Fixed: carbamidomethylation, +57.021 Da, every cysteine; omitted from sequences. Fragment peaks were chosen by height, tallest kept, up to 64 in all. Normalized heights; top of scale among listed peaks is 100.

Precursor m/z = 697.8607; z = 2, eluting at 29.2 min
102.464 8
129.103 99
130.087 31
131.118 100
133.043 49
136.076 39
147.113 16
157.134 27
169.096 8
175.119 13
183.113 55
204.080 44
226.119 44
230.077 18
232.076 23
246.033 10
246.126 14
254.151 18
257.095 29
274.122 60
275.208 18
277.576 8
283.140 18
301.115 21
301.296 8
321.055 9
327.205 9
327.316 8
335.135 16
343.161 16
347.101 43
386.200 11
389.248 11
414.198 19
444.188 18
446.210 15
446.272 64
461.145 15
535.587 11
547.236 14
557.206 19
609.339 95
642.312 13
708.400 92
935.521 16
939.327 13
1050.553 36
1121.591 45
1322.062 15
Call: ICADNIVYGNKK
Certainty: confident, 99%
Modified residues: only the fixed ones; Theoretical neutral mass: 1393.7024 Da; Error: +3.2 ppm; Share of listed intensity explained: 59%; Bond coverage: 9 of 11; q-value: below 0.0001; Protein: Rhodanese domain-containing protein (HMPREF9195_01707, A0AA87NT87); Observed mass: 1393.707 Da; Order taken from the database: I1-C2, N5-I6
Fragment assignments:
- y1-H2O, 129.10
- y1-NH3, 130.09
- imm. C(cam), 133.04
- imm. Y, 136.08
- y1, 147.11
- a2, 246.13
- b2, 274.12
- y2, 275.21
- int ADN, 301.12
- int YGN, 335.14
- int DNI, 343.16
- int CAD, 347.10
- y3, 389.25
- int ADNI, 414.20
- y4, 446.27
- int CADN, 461.15
- b5-NH3, 557.21
- y5, 609.34
- y6, 708.40
- y8, 935.52
- y9, 1050.55
- y10, 1121.59

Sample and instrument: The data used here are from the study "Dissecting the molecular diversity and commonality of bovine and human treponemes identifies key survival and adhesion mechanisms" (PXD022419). Sample details: material: cell pellet. Proteolytic enzyme: trypsin. Tandem mass spectra were obtained on Q Exactive.